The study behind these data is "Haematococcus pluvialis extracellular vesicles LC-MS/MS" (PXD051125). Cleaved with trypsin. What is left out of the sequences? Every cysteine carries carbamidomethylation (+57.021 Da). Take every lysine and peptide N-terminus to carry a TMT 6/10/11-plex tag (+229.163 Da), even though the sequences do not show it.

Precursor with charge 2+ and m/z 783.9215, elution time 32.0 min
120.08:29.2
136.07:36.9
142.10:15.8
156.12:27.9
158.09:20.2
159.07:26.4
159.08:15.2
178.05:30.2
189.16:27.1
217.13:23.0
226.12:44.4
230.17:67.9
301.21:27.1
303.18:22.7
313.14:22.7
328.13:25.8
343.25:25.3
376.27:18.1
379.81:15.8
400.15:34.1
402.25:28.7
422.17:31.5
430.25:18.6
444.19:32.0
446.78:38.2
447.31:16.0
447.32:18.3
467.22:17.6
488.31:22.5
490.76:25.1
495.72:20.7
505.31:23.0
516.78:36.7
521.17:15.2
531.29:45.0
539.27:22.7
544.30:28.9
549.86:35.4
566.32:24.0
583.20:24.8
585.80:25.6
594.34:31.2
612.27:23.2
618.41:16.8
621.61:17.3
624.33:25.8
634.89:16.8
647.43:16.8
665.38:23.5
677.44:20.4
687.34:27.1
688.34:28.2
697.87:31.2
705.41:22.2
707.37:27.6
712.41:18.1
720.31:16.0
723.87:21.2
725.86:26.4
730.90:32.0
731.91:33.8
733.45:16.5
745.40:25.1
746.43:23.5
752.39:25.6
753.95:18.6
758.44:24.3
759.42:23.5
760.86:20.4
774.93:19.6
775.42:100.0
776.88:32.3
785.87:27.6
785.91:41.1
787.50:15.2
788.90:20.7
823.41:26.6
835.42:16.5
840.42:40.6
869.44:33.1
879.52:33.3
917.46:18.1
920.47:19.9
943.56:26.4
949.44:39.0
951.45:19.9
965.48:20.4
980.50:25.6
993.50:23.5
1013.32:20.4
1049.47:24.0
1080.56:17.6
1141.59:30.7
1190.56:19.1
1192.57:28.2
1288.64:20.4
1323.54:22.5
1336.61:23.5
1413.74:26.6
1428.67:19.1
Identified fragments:
376.27  y1 +K
505.31  y2 +E
618.41  y3 +L
879.52  y5 +FN
301.21  b1 +A
430.25  b2 +E
688.34  b4 +EE
835.42  b5 +F
949.44  b6 +N
531.29  a3
774.93  p-H2O++
775.42  p-NH3++
120.08  Imm-F
Likeliest peptide: AEEEFNLEK
Match probability: 80%
Lower-ranked matches: nothing close